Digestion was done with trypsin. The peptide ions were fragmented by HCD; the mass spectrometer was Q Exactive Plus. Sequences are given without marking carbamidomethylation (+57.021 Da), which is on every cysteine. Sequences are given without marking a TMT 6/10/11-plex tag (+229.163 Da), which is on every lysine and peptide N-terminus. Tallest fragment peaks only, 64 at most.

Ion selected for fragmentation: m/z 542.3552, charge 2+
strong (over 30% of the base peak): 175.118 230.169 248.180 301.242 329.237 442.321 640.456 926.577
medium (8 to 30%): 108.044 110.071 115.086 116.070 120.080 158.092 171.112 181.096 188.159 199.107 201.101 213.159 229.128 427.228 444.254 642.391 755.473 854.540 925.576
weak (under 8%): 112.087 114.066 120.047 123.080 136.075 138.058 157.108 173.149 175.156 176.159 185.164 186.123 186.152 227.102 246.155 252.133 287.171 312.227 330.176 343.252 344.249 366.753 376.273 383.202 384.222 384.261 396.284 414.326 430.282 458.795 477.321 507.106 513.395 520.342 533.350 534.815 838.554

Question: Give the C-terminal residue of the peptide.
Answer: Arginine [R].

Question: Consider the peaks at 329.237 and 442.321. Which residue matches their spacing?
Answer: The spacing of 113.084 matches leucine or isoleucine (L/I), whose residue mass is 113.084.

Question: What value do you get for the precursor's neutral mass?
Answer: 1082.696 Da. Working: subtract the proton mass 1.00728 from the m/z, then multiply by 2.

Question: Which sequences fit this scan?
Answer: VIVVPTAR
Assignment confidence: 0.95

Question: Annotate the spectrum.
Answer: 230.169 = intact tag; 175.118 = y1+; 640.456 = b4+; 329.237 = b1+; 442.321 = b2+; 301.242 = a1+; 427.228 = y4-NH3+; 755.473 = y7+; 158.092 = y1-NH3+; 444.254 = y4+; 642.391 = y6+; 229.128 = y2-NH3+; 199.107 = PT internal; 213.159 = IV internal; 171.112 = PT-CO internal; 181.096 = PT-H2O internal; 112.087 = immonium R-NH3; 246.155 = y2+; 513.395 = a3+; 157.108 = y1-H2O+; 185.164 = IV-CO internal; 312.227 = IVV internal; 838.554 = b6+; 330.176 = y3-NH3+; 414.326 = a2+; 533.350 = parent-H2O++

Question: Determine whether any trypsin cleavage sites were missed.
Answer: None were missed.

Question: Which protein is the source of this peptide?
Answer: Isoleucine--tRNA ligase, mitochondrial (Iars2, Q8BIJ6), residues 977 to 984.

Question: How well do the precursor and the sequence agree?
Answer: The m/z calculates to 542.3580, so the error is -5.2 ppm.

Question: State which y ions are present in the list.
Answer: y1, y2, y4, y6 and y7.